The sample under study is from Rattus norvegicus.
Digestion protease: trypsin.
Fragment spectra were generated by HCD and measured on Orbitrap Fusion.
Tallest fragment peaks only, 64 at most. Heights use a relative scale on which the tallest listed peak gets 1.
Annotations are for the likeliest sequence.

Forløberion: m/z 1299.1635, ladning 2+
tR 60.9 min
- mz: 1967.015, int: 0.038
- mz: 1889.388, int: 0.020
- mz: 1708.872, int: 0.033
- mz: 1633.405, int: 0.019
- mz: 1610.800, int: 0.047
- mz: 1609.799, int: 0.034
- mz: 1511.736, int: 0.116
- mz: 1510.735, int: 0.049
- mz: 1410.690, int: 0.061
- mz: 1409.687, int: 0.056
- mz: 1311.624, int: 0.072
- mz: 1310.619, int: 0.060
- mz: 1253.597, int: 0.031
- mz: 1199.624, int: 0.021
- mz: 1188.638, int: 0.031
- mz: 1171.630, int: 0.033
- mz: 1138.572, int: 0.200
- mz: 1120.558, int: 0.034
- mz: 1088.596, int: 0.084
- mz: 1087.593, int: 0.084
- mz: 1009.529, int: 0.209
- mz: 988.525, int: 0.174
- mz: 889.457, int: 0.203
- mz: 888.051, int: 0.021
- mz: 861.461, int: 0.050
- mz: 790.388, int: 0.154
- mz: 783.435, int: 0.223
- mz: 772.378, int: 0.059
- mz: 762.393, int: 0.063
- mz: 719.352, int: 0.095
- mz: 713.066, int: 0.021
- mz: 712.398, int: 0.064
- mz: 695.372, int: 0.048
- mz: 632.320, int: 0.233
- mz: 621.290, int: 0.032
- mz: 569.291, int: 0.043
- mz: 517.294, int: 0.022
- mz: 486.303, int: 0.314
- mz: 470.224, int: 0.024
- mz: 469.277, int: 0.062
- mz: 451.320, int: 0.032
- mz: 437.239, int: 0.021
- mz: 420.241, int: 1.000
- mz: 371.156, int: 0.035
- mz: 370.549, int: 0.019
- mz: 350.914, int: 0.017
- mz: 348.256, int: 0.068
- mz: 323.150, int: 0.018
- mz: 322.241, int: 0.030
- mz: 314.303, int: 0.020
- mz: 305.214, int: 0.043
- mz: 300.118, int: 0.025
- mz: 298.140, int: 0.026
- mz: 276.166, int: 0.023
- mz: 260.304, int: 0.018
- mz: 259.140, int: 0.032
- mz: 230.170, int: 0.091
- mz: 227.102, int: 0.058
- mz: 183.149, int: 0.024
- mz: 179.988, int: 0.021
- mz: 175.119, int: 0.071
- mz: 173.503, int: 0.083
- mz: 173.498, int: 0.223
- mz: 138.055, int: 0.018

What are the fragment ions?
175.119 y1 +R, 276.166 y2 +T, 486.303 y4 +PI, 712.398 y6 +PE, 783.435 y7 +A, 1009.529 y9 +PE, 1138.572 y10 +E, 1253.597 y11 +D, 1310.619 y12 +G, 1409.687 y13 +V, 1510.735 y14 +T, 1609.799 y15 +V, 1708.872 y16 +V, 420.241 b1 +(tmtpro)-D, 517.294 b2 +P, 632.320 b3 +D, 719.352 b4 +S, 790.388 b5 +A, 889.457 b6 +V, 988.525 b7 +V, 1087.593 b8 +V, 1188.638 b9 +T, 259.140 y2-NH3, 469.277 y4-NH3, 695.372 y6-NH3, 1120.558 y10-H2O, 772.378 b5-H2O, 762.393 a5, 861.461 a6, 227.102 int(EP), 298.140 int(PEA), 300.118 int(PDS), 371.156 int(PDSA), 437.239 int(PEPI), 470.224 int(PDSAV), 569.291 int(PDSAVV), 621.290 int(PEAPEP), 305.214 cleaved tag, 1088.596 b8 isotope, 1311.624 y12 isotope, 1410.690 y13 isotope, 1610.800 y15 isotope

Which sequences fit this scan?
- (tmtpro)-DPDSAVVVTVGDEPEAPEPITR	99%

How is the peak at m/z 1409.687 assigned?
It is y13 at m/z 1409.687: the last 13 residues (VGDEPEAPEPITR), charge 1+.